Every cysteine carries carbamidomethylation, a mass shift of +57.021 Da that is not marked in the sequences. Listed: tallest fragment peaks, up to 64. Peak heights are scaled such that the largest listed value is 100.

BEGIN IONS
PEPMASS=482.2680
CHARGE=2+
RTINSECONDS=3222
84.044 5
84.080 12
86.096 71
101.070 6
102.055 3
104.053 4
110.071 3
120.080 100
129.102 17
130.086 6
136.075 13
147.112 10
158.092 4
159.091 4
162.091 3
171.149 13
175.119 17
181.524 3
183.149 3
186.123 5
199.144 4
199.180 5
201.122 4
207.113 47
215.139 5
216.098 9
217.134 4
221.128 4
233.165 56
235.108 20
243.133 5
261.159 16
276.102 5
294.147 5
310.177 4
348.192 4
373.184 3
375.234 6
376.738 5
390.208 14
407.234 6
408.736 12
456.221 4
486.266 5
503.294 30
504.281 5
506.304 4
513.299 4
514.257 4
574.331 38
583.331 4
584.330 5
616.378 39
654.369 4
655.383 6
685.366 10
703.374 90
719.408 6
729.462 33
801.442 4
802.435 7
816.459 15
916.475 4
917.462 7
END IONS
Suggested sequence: FLEALTNR
How sure: 0.99
Mass error: +3.0 ppm; Intensity explained: 58%; Backbone bonds with an ion: 6 of 7; Protein match: fructose-bisphosphatase (TGME49_205380, A0A125YRB2); Location: 110-117; Precursor neutral mass: 962.521 Da; Order taken from the database: T6-N7
Marked peaks: y1 at 175.119, y4 at 503.294, y6 at 703.374, y7 at 816.459, y7^2 at 408.736, b2 at 261.159, b3 at 390.208, b5 at 574.331, y1-NH3 at 158.092, y3-NH3 at 373.184, y4-NH3 at 486.266, y6-H2O at 685.366, a2 at 233.165, int LT at 215.139, int TN at 216.098, int LE at 243.133, immonium E-H2O at 84.044, immonium L/I at 86.096, immonium E at 102.055, immonium F at 120.080

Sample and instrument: The analysed material came from Toxoplasma gondii ME49. Conditions of this sample: strain: ME49; extract: in-gel tryptic digest. The enzyme used for digestion was trypsin. Recorded on Orbitrap Eclipse.